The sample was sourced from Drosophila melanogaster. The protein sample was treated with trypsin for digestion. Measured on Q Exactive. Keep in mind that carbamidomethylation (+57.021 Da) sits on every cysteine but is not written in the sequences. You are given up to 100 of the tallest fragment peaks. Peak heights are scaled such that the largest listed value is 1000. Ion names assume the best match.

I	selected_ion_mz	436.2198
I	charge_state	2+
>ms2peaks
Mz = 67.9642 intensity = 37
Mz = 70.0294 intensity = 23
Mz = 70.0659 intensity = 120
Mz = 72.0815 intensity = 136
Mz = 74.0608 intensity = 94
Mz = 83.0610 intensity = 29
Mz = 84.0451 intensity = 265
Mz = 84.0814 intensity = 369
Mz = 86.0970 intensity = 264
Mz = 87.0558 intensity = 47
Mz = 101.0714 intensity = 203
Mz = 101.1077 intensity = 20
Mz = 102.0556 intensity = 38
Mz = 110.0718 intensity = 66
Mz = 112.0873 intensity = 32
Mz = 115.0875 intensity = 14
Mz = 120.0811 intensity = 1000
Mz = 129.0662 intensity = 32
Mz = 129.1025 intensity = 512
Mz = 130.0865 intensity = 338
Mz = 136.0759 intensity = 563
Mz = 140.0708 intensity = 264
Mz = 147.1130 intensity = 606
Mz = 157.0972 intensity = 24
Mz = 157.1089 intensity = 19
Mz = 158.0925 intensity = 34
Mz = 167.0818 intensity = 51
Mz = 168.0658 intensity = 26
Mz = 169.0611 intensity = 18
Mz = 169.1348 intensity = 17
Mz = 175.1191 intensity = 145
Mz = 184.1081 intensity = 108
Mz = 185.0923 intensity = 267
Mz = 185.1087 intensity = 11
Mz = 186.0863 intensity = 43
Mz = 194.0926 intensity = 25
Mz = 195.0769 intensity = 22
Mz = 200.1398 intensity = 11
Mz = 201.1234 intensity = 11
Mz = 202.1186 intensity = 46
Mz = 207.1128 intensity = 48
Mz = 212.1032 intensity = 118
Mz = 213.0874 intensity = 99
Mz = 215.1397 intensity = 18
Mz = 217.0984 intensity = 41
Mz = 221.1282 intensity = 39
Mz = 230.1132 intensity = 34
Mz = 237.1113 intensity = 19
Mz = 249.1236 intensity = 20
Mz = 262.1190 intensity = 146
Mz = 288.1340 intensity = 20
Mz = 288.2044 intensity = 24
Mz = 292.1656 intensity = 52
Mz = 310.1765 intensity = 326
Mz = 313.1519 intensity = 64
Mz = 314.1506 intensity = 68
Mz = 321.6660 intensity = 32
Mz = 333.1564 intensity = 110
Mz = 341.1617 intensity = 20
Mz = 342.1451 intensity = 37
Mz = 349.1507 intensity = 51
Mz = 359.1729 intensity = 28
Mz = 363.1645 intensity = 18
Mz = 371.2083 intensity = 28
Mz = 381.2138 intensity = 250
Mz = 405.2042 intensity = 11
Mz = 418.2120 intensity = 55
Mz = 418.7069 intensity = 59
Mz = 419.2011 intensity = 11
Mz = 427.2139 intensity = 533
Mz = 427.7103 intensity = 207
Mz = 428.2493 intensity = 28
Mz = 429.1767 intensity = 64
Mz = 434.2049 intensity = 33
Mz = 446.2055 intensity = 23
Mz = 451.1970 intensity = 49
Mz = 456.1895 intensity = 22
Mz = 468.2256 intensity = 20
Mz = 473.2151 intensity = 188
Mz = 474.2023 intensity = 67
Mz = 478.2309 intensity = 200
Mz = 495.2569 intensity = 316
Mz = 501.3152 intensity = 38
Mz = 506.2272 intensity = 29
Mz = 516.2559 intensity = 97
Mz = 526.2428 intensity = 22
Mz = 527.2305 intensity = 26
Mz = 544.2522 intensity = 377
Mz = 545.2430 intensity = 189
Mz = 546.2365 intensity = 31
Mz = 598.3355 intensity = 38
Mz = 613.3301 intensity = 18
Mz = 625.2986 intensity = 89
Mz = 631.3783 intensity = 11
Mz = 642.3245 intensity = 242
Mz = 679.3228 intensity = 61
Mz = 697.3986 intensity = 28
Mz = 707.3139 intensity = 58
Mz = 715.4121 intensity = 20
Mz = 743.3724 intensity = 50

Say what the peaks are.
  147.11 y1
  310.18 y2
  381.21 y3
  495.26 y4
  642.32 y5
  321.67 y5++
  743.37 y6
  230.11 b2
  129.10 y1-H2O
  130.09 y1-NH3
  292.17 y2-H2O
  478.23 y4-NH3
  625.30 y5-NH3
  313.15 y5-NH3++
  212.10 b2-H2O
  213.09 b2-NH3
  359.17 b3-H2O
  473.22 b4-H2O
  474.20 b4-NH3
  544.25 b5-H2O
  707.31 b6-H2O
  101.07 a1
  202.12 a2
  427.21 precursor-H2O++
  427.71 precursor-NH3++
  158.09 NA-CO internal
  186.09 NA internal
  221.13 TF-CO internal
  249.12 TF internal
  262.12 FN internal
  333.16 FNA internal
  349.15 NAY internal
  363.16 TFN internal
  434.20 TFNA internal
  74.06 T immonium
  84.05 Q-NH3 immonium
  84.08 K-NH3 immonium
  87.06 N immonium
  101.11 K immonium
  120.08 F immonium
  136.08 Y immonium

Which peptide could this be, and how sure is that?
QTFNAYK
Conf.: 99%

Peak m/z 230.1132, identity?
That's b2 at m/z 230.1132, in other words the first 2 residues (QT), charge 1+.

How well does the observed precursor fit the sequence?
Calc. m/z 436.2191, error +1.7 ppm.